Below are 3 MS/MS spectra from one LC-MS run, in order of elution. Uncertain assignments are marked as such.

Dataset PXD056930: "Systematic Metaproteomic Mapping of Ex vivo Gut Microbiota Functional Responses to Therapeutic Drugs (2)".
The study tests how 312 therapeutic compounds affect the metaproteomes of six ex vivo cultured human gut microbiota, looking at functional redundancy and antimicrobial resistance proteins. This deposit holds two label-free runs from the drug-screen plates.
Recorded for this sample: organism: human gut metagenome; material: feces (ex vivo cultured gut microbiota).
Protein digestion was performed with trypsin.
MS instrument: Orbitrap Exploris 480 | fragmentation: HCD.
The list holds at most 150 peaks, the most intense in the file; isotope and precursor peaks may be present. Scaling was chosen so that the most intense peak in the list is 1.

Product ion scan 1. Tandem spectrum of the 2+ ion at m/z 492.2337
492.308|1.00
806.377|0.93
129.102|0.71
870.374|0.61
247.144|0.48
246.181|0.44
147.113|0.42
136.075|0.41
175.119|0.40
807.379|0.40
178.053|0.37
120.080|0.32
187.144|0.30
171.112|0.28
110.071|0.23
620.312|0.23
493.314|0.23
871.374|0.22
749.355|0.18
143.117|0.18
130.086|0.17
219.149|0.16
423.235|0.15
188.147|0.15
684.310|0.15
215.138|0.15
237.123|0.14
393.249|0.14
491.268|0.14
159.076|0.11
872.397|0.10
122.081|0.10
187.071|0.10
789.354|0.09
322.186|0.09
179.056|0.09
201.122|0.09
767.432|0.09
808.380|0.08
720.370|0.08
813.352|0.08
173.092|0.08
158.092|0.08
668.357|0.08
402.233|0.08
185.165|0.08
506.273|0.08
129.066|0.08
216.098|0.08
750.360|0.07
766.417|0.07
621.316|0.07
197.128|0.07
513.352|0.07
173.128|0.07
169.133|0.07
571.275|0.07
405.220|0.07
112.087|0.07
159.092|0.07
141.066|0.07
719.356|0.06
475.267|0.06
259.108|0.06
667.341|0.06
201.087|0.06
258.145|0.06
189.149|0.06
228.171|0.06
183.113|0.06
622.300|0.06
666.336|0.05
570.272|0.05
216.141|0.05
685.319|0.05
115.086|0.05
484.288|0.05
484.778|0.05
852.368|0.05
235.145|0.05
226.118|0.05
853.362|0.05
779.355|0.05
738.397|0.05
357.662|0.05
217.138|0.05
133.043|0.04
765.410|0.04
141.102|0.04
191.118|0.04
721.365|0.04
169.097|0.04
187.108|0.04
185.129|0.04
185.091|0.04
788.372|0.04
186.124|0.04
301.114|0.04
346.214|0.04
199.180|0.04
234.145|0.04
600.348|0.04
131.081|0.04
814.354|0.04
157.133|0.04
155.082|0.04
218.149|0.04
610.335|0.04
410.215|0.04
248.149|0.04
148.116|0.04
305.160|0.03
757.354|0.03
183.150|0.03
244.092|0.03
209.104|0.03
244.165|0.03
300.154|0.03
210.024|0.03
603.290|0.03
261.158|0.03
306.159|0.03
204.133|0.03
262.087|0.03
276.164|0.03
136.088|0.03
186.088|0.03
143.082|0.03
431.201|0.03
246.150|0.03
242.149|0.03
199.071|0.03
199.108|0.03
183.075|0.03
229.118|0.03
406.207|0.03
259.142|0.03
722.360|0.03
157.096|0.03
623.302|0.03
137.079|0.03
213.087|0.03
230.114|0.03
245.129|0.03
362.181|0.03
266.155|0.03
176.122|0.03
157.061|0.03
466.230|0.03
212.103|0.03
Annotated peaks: imm(R-NH3) at 112.087; imm(F) at 120.080; a2 at 143.117; y1-NH3 at 158.092; b2 at 171.112; y1 at 175.119; y1 isotope at 176.122; b3 at 300.154; internal-GEN at 301.114; y2-NH3 at 305.160; y2 at 322.186; y3-H2O at 405.220; y3-NH3 at 406.207; y3 at 423.235; y4-CH4SO at 506.273; y4 at 570.272; y5-CH4SO at 620.312; y5-CH4SO isotope at 621.316; y5 at 684.310; y5 isotope at 685.319; y6-CH4SO at 749.355; y6-CH4SO isotope at 750.360; y7-CH4SO at 806.377; y7-CH4SO isotope at 807.379; y7-CH4SO 2nd isotope at 808.380; y6 at 813.352; y6 isotope at 814.354; y7-H2O at 852.368; y7 at 870.374; y7 isotope at 871.374
Best candidate: IGENM[Oxidation]TFR
Certainty: confident, 99%

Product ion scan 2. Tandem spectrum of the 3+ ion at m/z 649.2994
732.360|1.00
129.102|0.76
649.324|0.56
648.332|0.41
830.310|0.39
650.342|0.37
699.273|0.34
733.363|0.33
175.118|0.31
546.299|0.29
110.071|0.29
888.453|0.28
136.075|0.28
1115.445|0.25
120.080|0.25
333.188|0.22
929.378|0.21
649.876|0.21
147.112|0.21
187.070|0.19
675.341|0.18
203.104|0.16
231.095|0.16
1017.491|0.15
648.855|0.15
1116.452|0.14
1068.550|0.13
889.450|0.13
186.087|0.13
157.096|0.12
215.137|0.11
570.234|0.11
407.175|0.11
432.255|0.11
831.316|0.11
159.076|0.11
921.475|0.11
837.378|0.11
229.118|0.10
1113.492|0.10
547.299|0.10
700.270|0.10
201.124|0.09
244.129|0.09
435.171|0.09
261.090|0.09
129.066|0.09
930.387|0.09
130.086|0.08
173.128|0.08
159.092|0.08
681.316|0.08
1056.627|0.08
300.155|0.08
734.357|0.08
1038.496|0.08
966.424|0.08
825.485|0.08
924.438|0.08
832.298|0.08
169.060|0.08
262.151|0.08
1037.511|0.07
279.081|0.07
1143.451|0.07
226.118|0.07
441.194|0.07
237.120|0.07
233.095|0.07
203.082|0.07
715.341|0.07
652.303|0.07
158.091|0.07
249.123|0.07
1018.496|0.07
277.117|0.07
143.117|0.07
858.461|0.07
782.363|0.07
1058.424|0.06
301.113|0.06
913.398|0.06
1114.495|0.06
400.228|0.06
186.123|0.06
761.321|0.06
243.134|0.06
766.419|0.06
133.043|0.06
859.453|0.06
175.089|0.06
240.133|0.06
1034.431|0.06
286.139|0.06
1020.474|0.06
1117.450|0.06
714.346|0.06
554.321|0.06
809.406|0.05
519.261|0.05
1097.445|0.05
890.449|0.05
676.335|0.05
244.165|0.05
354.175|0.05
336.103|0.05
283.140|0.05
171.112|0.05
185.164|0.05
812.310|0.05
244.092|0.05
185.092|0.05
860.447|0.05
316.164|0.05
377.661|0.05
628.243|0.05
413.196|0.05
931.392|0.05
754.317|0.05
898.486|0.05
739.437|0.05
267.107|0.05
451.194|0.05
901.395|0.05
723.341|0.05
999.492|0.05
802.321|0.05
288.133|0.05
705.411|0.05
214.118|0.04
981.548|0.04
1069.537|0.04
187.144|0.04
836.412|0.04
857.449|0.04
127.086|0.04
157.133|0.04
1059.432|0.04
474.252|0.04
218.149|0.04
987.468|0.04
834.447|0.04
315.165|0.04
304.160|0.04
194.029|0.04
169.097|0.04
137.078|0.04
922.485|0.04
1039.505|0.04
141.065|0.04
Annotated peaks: imm(H) at 110.071; internal-GV-CO at 129.102; internal-AS-H2O at 141.065; internal-VA-CO at 143.117; internal-GV at 157.096; y1-NH3 at 158.091; internal-AS at 159.076; internal-EG-H2O at 169.060; internal-VA at 171.112; a2 at 175.089; y1 at 175.118; internal-NV-CO at 186.123; internal-EG at 187.070; internal-VE-CO at 201.124; b2 at 203.082; internal-NV at 214.118; internal-VE at 229.118; internal-MT at 233.095; internal-EN at 244.092; internal-EM at 261.090; y2 at 262.151; internal-HE at 267.107; internal-VEG at 286.139; internal-GEN at 301.113; y3-NH3 at 316.164; y3 at 333.188; a4 at 413.196; y4 at 432.255; b4 at 441.194; y5 at 546.299; y5 isotope at 547.299; b5 at 570.234; y6 at 675.341; b6 at 699.273; y7-H2O at 714.346; y7-NH3 at 715.341; y7 at 732.360; y7 isotope at 733.363; a7 at 802.321; b7-H2O at 812.310; b7 at 830.310; b7 isotope at 831.316; y9 at 888.453; y9 isotope at 889.450; y9 2nd isotope at 890.449; b8 at 929.378; b8 isotope at 930.387; b8 2nd isotope at 931.392; y10-H2O at 999.492; y10 at 1017.491; y10 isotope at 1018.496; b9 at 1058.424; b9 isotope at 1059.432; b10-H2O at 1097.445; b10 at 1115.445; b10 isotope at 1116.452; b10 2nd isotope at 1117.450
Best candidate: AMTHEEMVEGVGENVASR
Certainty: confident, 99%

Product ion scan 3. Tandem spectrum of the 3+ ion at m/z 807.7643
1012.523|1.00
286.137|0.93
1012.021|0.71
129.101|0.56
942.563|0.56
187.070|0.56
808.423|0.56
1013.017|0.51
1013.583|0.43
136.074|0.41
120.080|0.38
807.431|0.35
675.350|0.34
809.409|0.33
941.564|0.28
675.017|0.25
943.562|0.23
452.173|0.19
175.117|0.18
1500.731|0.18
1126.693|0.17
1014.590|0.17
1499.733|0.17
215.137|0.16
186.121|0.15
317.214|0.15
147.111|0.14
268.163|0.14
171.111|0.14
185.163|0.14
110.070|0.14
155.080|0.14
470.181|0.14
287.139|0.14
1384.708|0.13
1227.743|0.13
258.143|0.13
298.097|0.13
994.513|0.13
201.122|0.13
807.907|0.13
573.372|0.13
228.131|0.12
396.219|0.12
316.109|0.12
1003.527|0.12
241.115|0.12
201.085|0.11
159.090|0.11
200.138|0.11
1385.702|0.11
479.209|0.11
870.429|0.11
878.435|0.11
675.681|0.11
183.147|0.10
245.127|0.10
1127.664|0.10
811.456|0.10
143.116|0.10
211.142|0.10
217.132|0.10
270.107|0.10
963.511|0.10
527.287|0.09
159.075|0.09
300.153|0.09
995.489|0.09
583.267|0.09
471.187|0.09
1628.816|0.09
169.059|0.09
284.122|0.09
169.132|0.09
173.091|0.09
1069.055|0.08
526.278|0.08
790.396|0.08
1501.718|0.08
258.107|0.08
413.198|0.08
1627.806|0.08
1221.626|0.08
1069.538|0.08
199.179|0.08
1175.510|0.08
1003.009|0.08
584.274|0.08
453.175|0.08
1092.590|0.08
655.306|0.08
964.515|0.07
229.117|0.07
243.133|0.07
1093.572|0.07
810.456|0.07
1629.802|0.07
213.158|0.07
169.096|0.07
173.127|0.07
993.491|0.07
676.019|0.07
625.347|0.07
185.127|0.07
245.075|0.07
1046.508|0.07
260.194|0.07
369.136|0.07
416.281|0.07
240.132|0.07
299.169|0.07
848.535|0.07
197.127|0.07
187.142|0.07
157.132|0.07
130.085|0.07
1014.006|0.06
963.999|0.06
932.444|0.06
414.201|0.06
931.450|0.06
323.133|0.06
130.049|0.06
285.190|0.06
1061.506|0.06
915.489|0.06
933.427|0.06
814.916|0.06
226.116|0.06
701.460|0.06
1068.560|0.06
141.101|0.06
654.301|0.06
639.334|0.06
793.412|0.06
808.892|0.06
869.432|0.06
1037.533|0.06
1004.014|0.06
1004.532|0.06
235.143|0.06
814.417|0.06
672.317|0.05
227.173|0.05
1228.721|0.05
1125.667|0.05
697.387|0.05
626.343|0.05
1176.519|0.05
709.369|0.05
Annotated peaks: imm(F) at 120.080; imm(Y) at 136.074; a2 at 159.075; b2-H2O at 169.059; y1 at 175.117; b2 at 187.070; a3 at 258.143; internal-IPG at 268.163; b3 at 286.137; b3 isotope at 287.139; internal-GLQ at 299.169; internal-PGLQ at 396.219; y5 at 573.372; y6 at 701.460; y13++ at 814.417; y13++ isotope at 814.916; y7 at 848.535; y14-H2O++ at 869.432; y14++ at 878.435; y16++ at 963.511; y17-H2O++ at 1003.009; y17-NH3++ at 1003.527; y17++ at 1012.021; y17++ isotope at 1012.523; y17++ 2nd isotope at 1013.017; b10 at 1037.533; y18++ at 1068.560; y18++ isotope at 1069.055; y9 at 1092.590; y10 at 1221.626; y11 at 1384.708; y11 isotope at 1385.702; y12 at 1499.733; y12 isotope at 1500.731; y13 at 1627.806; y13 isotope at 1628.816
Best candidate: DAVIPGLQKDYEEDFKTALLR
Certainty: tentative, 50%
Could also be: DAVIPGIQKDYEEDFKTALLR - tentative, 50%
Mass alone cannot separate the I and L versions.
Probable co-eluting peptide: EGEATLAPSLDLVGKI (2+, m/z 806.95): y2 at 260.194; b3 at 316.109; y3 at 317.214; y4 at 416.281; b7 at 672.317; y9 at 941.564